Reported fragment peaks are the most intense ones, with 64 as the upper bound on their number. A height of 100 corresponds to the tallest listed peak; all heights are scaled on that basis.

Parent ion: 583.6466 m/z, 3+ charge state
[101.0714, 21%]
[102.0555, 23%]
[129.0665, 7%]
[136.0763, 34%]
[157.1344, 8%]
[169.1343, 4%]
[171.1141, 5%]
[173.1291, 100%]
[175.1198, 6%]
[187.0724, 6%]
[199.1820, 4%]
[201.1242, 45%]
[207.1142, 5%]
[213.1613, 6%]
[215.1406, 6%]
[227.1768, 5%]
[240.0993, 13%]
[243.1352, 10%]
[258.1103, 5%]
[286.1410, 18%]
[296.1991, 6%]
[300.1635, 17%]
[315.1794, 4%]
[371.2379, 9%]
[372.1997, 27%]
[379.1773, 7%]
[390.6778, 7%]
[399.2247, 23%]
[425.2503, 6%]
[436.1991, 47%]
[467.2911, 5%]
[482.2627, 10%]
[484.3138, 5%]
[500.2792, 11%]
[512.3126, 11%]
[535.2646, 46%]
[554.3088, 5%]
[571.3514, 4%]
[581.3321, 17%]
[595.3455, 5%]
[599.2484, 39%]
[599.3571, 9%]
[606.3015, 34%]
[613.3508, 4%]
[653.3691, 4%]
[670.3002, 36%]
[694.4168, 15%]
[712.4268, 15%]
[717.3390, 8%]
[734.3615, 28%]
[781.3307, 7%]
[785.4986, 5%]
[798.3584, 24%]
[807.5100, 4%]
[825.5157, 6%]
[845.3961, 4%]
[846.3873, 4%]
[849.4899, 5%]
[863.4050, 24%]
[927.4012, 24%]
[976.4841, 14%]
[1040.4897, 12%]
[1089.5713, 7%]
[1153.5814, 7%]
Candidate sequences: {"AIEDAIESAPVVLFM[+15.9949]K": "60%", "another sequence or form": "40%"}
Measured neutral mass: 1747.918 Da
Annotated peaks: 102.0555 imm. E; 157.1344 a2; 425.2503 y7++; 554.3088 y4; 653.3691 y5; 849.4899 y7

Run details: Taxon: Saccharomyces cerevisiae. Sample details: material: mitochondria; genotype: fmp40 deletion; method: Orbitrap Exploris 480, DDA positive mode. The enzyme used for digestion was trypsin. MS/MS fragmentation: HCD.